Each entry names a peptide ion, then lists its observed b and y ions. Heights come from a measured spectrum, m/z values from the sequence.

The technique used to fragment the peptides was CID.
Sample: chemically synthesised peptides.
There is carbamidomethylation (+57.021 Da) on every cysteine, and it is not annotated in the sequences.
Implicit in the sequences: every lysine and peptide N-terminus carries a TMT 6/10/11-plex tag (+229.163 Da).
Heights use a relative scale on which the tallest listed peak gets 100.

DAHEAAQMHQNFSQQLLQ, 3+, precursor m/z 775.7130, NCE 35
260.160 [9.4] = y2 / 345.197 [6.2] = b1 / 373.245 [3.1] = y3
501.303 [6.2] = y4 / 629.362 [3.1] = y5 / 674.817 [9.4] = b10++
716.394 [6.2] = y6 / 731.838 [15.6] = b11++ / 753.373 [9.4] = b5
805.373 [34.4] = b12++ / 848.889 [12.5] = b13++ / 912.918 [31.2] = b14++
976.947 [59.3] = b15++ / 977.505 [59.3] = y8 / 1033.489 [100.0] = b16++
1083.509 [3.1] = b8 / 1090.031 [93.7] = b17++

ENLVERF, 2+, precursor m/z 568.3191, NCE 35
166.086 [2.0] = y1 / 322.187 [44.0] = y2 / 332.195 [2.0] = y5++
359.213 [19.0] = b1 / 451.230 [4.0] = y3 / 473.256 [21.0] = b2
485.780 [100.0] = b6++ / 550.298 [17.0] = y4 / 586.340 [35.0] = b3
663.382 [9.0] = y5 / 685.408 [63.0] = b4 / 777.425 [25.0] = y6
814.451 [80.0] = b5 / 970.552 [1.0] = b6

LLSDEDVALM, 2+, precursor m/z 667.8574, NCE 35
263.142 [20.0] = y2 / 334.180 [10.0] = y3 / 343.254 [5.0] = b1
456.338 [5.0] = b2 / 658.397 [55.0] = b4 / 902.467 [5.0] = b6
1001.535 [30.0] = b7 / 1072.572 [100.0] = b8 / 1185.656 [5.0] = b9